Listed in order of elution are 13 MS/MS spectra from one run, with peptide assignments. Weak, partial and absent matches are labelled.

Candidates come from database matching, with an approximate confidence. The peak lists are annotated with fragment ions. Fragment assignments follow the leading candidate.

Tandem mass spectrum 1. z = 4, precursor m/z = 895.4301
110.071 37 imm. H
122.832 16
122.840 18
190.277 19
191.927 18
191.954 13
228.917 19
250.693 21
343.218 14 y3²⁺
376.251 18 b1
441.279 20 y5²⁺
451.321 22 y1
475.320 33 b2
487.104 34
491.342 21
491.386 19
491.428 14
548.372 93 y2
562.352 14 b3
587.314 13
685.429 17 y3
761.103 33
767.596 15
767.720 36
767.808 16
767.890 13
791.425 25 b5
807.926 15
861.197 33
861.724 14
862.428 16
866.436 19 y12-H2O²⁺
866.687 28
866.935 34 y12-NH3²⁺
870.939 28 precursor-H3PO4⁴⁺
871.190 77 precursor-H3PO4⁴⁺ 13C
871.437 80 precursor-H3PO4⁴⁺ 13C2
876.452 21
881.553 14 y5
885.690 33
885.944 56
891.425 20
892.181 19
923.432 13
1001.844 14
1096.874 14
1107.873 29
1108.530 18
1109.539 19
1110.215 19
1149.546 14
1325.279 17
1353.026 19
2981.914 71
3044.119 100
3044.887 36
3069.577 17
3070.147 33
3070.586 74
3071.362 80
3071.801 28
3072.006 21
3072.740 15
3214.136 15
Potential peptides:
1) (+304.21)-AVSNDNEDTNGDGVHEITSRDS(+79.97)PVHPK(+304.21), 60%
2) (+304.21)-AVSNDNEDTNGDGVHEITS(+79.97)RDSPVHPK(+304.21), 15%
3) (+304.21)-AVSNDNEDTNGDGVHEIT(+79.97)SRDSPVHPK(+304.21), 10%
4) (+304.21)-AVSNDNEDT(+79.97)NGDGVHEITSRDSPVHPK(+304.21), 5%
Localization is not certain.

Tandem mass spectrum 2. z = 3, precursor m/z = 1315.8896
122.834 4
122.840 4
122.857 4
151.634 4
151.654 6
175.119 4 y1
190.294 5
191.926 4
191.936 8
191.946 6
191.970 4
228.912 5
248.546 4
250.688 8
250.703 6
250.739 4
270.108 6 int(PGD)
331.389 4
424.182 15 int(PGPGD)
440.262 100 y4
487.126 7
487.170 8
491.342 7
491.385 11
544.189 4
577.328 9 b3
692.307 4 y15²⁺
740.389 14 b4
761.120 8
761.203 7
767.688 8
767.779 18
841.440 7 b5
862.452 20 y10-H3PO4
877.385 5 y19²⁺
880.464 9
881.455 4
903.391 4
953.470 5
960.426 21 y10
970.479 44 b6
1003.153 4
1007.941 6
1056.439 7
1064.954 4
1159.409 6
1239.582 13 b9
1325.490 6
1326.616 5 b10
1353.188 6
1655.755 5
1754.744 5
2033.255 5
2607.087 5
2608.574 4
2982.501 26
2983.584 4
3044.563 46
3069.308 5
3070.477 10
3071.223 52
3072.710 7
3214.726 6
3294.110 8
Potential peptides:
1) (+304.21)-NSAYTEPGDSC(+57.02)VDM(+15.99)ETDPSEGPGPGDPAGGGT(+79.97)PPAR, 90%
Precursor error: +3.9 ppm
Explained intensity: 40%

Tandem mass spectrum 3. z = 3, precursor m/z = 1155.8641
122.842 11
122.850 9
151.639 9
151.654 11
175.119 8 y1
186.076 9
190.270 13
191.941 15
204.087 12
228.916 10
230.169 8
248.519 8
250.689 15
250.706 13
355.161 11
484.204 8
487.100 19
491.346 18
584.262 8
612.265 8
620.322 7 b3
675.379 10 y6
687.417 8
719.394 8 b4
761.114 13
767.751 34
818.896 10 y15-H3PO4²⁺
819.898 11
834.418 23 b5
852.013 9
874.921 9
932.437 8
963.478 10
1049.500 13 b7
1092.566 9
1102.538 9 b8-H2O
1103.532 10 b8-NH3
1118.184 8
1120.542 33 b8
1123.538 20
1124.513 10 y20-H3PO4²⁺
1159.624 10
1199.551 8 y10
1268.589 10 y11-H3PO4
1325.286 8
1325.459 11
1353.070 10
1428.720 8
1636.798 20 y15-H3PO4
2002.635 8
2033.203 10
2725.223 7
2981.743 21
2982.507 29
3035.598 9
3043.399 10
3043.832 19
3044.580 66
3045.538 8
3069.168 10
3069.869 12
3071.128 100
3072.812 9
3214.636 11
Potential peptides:
1) (+304.21)-GEEVDQSAPEQEQPATVS(+79.97)HEEEQASTIR, 85%
Precursor error: +4.7 ppm
Explained intensity: 20%

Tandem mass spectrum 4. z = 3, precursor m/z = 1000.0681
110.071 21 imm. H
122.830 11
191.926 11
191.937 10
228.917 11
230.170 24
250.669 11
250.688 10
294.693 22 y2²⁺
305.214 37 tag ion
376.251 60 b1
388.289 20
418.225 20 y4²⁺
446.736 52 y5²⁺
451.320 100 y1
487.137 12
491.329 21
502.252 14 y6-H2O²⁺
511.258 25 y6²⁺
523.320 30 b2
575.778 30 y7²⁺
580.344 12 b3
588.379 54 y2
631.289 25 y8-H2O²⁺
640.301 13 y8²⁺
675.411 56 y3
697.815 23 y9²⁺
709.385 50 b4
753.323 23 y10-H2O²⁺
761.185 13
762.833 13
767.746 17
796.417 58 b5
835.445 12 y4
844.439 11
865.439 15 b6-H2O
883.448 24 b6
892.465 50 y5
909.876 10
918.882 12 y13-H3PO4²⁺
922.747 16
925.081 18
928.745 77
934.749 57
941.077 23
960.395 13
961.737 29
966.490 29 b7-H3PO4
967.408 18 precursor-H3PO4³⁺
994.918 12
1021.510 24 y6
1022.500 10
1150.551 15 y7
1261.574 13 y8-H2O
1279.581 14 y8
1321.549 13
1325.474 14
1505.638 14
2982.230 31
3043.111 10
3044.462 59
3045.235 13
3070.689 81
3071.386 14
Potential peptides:
1) (+304.21)-AFGESST(+79.97)ES(+79.97)DEDEEEGC(+57.02)SHK(+304.21), 90%
2) (+304.21)-AFGESS(+79.97)TES(+79.97)DEDEEEGC(+57.02)SHK(+304.21), 5%
Localization is not certain.
Precursor error: +2.2 ppm
Explained intensity: 57%

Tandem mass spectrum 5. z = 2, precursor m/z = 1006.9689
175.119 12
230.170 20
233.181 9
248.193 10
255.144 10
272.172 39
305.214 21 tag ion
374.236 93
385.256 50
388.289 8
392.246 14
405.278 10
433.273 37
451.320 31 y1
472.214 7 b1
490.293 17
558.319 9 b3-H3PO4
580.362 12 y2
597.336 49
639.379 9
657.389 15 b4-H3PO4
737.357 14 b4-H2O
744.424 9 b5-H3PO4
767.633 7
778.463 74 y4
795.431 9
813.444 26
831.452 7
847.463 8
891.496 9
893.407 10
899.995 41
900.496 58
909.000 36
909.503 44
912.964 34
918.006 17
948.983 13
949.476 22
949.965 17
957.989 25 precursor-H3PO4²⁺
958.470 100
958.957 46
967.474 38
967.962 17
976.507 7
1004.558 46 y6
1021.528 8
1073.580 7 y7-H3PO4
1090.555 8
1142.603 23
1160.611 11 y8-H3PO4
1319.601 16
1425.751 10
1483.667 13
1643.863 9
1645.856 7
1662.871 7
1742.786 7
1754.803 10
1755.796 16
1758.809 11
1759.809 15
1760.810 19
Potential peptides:
1) (+304.21)-S(+79.97)PSVSS(+79.97)PEPTEK(+304.21), 85%
Precursor error: -8.4 ppm
Explained intensity: 20%

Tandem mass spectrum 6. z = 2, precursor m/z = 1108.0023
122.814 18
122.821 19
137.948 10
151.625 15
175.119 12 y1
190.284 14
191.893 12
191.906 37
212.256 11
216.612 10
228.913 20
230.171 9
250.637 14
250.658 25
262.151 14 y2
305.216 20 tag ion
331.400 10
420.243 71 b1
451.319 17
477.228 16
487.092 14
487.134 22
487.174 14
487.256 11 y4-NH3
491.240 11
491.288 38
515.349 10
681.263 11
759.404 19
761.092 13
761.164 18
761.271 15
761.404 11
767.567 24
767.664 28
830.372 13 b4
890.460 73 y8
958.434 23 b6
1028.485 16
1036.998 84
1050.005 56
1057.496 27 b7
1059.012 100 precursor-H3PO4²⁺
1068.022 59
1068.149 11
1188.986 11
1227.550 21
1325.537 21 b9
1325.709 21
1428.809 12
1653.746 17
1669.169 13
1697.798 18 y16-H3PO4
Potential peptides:
1) (+304.21)-DC(+57.02)SYGAVTS(+79.97)PTSTLESR, 80%
2) (+304.21)-DC(+57.02)SYGAVT(+79.97)SPTSTLESR, 10%
Localization is not certain.

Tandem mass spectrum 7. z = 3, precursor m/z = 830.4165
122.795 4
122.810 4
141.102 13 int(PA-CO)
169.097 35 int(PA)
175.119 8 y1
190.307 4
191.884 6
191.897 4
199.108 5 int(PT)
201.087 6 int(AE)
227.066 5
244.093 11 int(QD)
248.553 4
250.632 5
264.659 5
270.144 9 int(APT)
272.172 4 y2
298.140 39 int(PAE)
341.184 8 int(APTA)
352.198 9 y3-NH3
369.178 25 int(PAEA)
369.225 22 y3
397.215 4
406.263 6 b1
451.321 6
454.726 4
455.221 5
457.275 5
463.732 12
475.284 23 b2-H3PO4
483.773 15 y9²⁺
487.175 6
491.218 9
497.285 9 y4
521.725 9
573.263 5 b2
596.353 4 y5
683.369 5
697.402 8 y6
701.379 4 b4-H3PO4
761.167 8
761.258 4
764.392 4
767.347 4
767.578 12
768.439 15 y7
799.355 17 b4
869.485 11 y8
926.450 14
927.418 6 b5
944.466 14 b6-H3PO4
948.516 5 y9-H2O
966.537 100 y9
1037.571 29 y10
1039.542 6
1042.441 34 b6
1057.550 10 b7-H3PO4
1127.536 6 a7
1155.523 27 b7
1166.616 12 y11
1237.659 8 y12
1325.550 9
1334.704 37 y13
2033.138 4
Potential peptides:
1) (+304.21)-TS(+79.97)PEQDLPAEAPTATVQPPR, 99%
Precursor error: +4.2 ppm
Explained intensity: 78%

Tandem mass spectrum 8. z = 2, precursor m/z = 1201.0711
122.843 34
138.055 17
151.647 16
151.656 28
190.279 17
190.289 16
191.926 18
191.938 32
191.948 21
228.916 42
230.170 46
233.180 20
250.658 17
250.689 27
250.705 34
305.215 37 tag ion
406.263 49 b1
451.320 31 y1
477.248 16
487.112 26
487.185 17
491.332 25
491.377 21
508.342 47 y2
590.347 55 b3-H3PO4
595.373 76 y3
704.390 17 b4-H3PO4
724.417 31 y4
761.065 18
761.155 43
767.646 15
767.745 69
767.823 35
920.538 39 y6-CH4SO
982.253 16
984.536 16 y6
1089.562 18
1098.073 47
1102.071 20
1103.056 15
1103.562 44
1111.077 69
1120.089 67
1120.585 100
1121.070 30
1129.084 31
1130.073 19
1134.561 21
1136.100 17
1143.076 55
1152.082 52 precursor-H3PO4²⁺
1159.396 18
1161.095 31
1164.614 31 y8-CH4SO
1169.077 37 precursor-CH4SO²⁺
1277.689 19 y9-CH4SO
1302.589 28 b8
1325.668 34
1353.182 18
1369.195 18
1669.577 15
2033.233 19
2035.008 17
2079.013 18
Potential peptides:
1) (+304.21)-TTT(+79.97)NEELEDM(+15.99)LESGK(+304.21), 75%
2) (+304.21)-TT(+79.97)TNEELEDM(+15.99)LESGK(+304.21), 25%
Localization is not certain.

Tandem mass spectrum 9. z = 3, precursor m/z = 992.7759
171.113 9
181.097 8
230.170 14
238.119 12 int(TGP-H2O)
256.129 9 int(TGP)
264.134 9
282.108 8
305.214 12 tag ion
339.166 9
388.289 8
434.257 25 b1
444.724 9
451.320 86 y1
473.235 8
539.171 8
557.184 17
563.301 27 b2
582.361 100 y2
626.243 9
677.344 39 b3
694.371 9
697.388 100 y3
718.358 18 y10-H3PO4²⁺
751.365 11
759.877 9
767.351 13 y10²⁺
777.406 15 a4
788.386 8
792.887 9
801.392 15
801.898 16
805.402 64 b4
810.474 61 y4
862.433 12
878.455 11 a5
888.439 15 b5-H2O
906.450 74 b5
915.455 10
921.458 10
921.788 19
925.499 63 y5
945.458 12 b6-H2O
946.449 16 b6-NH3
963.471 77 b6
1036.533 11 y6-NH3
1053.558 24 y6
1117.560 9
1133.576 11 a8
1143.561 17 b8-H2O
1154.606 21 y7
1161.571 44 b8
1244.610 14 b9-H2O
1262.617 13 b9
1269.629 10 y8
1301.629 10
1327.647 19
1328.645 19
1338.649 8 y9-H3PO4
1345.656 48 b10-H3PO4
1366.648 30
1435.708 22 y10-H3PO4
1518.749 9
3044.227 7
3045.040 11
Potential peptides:
1) (+304.21)-EENQTGPTTT(+79.97)PS(+79.97)DTQDLDMK(+304.21), 98%
Precursor error: +1.8 ppm
Explained intensity: 75%

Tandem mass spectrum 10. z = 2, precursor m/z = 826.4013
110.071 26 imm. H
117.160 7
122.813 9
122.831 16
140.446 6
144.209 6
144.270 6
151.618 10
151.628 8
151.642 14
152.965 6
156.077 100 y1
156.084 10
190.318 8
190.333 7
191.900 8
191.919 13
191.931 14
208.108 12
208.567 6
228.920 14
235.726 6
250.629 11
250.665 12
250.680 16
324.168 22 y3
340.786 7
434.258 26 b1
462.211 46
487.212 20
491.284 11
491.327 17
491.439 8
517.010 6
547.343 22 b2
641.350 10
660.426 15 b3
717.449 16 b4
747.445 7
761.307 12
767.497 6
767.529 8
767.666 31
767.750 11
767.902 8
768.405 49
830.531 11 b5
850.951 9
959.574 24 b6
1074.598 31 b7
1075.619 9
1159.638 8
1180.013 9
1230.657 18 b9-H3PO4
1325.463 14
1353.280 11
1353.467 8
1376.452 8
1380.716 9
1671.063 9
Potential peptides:
1) (+304.21)-ELLGLEDSS(+79.97)PAH, 85%
2) (+304.21)-ELLGLEDS(+79.97)SPAH, 10%
Localization is not certain.
Precursor error: +3.3 ppm
Explained intensity: 35%

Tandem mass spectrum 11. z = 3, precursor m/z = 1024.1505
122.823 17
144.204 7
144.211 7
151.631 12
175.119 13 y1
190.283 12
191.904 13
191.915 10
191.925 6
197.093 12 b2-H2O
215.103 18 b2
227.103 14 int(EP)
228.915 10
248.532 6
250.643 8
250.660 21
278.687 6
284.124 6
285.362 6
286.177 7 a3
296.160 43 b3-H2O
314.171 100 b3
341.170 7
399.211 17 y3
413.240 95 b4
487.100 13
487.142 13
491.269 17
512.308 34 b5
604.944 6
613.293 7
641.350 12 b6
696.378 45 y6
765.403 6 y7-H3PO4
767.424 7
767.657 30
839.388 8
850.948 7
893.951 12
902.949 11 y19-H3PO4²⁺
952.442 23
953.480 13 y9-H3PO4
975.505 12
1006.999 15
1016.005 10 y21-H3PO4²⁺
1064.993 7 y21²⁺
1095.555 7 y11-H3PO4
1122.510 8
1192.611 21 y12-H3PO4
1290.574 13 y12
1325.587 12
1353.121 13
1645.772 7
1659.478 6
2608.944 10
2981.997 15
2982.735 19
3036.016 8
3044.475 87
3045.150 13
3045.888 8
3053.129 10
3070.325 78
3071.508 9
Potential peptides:
1) (+42.01)-ATVVVEATEPEPSGSIGNPAASTS(+79.97)PSLSHR, 95%
Precursor error: +0.2 ppm
Explained intensity: 44%

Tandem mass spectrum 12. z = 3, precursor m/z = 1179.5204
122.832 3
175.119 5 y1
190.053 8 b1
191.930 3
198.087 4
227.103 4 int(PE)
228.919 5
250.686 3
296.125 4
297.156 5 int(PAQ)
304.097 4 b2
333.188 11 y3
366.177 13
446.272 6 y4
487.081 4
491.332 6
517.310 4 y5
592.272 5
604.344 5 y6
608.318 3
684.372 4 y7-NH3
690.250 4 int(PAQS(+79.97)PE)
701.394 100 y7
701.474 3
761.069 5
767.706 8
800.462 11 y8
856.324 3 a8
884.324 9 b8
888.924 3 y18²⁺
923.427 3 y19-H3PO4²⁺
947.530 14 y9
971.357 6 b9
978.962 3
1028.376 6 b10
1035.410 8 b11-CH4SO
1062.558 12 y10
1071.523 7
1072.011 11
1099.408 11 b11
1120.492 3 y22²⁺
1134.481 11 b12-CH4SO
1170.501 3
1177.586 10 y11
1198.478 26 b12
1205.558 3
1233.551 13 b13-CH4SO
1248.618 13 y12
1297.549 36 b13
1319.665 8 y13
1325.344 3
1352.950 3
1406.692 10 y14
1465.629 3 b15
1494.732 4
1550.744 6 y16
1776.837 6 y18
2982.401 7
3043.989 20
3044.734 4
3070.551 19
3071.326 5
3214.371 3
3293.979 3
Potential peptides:
1) (+42.01)-M(+15.99)NADAEGHSGAVVPAQS(+79.97)PEGSSAADDFVPSALGTR, 99%
Precursor error: +5.5 ppm
Explained intensity: 70%

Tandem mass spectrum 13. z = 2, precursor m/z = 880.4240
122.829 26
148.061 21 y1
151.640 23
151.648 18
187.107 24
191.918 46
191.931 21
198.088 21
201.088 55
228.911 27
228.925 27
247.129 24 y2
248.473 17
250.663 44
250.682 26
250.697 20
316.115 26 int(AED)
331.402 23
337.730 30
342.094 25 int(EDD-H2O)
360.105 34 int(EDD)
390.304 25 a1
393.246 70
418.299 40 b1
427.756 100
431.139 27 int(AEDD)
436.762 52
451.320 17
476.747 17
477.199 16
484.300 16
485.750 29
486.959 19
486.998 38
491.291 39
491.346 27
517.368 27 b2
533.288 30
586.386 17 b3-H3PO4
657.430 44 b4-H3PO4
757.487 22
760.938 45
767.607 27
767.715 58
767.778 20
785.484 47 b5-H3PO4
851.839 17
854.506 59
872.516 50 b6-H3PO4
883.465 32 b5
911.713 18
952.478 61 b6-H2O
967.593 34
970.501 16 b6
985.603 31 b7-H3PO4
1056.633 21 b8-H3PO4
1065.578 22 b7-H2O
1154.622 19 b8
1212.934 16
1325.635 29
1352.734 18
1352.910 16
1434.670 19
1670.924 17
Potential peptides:
1) (+304.21)-IVS(+79.97)AQSLAEDDVE, 99%
Precursor error: +4.8 ppm
Explained intensity: 31%

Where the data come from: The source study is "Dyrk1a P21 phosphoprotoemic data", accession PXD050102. The sample was taken from Mus musculus. Whole brains snap-frozen, trypsin-digested, fractionated by solid-phase extraction; phosphopeptides enriched by site-specific antibody immunoaffinity (protein A beads); LC-MS/MS on Orbitrap Fusion. Conditions of this sample: material: whole brain; time: postnatal day 21; extract: phosphopeptide immunoaffinity enrichment. Protease: trypsin. Spectra were acquired by HCD fragmentation; the instrument was Orbitrap Fusion.